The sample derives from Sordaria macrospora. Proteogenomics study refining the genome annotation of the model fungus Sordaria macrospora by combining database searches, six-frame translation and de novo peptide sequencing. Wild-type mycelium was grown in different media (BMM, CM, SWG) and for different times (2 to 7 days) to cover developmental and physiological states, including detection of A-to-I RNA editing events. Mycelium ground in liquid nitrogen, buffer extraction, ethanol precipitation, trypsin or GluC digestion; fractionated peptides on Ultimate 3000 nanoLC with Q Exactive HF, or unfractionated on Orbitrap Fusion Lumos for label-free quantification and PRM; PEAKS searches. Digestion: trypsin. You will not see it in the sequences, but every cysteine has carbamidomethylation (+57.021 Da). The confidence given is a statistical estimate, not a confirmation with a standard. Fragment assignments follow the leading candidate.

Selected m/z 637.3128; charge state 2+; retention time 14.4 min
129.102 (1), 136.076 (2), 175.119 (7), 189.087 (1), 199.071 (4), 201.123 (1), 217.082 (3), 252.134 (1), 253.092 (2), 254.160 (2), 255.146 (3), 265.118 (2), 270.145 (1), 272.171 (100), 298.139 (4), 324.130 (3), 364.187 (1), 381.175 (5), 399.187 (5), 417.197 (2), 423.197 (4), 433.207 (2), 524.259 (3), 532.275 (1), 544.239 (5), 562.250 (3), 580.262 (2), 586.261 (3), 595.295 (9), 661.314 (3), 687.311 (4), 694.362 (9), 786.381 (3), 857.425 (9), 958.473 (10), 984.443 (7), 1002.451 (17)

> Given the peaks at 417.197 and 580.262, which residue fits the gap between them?
That is a gap of 163.065, so it matches tyrosine (Y) (residue mass 163.063).

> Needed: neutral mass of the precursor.
1272.611 Da, obtained as 2 × (m/z − 1.00728).

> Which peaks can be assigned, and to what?
175.119 is y1 +R, 272.171 is y2 +P, 524.259 is y4 +HD, 595.295 is y5 +A, 694.362 is y6 +V, 857.425 is y7 +Y, 958.473 is y8 +T, 217.082 is b2 +ES, 417.197 is b4 +VT, 580.262 is b5 +Y, 1002.451 is b9, 254.160 is y2-H2O, 255.146 is y2-NH3, 199.071 is b2-H2O, 298.139 is b3-H2O, 399.187 is b4-H2O, 562.250 is b5-H2O, 661.314 is b6-H2O, 984.443 is b9-H2O, 189.087 is a2, 201.123 is internal VT, 253.092 is internal HD, 265.118 is internal TY, 324.130 is internal AHD, 364.187 is internal VTY, 423.197 is internal VAHD, 136.076 is immonium Y

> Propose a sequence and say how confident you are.
ESVTYVAHDPR (99%)

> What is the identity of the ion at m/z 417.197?
That's b4 at m/z 417.197, in other words the first 4 residues (ESVT), charge 1+.

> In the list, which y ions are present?
y1, y2, y4, y5, y6, y7 and y8.

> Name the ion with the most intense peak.
For m/z 272.171, the assignment is y2: the last 2 residues (PR), charge 1+.